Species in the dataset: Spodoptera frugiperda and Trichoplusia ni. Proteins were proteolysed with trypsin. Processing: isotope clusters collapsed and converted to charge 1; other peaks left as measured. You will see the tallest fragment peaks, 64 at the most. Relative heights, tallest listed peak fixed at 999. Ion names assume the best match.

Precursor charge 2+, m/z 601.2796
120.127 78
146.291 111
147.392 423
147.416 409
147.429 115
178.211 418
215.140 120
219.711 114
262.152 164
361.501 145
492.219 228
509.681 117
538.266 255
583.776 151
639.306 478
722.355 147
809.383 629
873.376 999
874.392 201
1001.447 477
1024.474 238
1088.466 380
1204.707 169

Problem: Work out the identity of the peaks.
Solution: 262.15: y2 +SR, 538.27: y4 +EF, 639.31: y5 +T, 873.38: y7 +SM(+15.99), 1001.45: y8 +Q, 1088.47: y9 +S, 809.38: y7-CH4SO, 492.22: y8-H2O^2, 1024.47: y9-CH4SO

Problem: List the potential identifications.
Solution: LSQSM(+15.99)TEFSR (prob. 0.99)